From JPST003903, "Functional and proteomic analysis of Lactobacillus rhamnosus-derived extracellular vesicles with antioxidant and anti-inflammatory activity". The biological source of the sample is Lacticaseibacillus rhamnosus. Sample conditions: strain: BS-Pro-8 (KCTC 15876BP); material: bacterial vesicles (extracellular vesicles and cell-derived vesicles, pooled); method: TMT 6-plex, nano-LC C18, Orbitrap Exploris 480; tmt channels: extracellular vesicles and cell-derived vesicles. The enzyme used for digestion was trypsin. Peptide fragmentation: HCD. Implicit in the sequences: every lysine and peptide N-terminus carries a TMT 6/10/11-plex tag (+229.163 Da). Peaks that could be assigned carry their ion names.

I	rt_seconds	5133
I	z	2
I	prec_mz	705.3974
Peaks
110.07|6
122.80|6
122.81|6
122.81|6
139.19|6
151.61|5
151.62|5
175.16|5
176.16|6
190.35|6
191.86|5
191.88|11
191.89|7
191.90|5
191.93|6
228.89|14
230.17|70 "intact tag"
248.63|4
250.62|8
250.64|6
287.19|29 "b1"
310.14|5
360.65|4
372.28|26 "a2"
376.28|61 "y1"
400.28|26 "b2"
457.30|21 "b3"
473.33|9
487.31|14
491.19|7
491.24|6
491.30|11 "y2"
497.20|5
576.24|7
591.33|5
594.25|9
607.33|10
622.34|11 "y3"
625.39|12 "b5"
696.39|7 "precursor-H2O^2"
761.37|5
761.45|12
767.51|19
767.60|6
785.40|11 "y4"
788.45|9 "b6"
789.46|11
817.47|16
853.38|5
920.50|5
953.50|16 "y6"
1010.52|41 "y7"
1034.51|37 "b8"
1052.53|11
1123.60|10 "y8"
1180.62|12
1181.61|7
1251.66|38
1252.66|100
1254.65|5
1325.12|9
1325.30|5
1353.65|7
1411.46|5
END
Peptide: GIGPAYMDK
Posterior probability: 99%
Runners-up: nothing close
Mods: only the fixed ones
Monoisotopic mass: 1408.7790 Da
Error: +0.9 ppm
Matched intensity: 45%
Backbone bonds with an ion: 7 of 8
From protein: Adenylosuccinate synthetase (purA, A0A853J168)
Organism: Lacticaseibacillus rhamnosus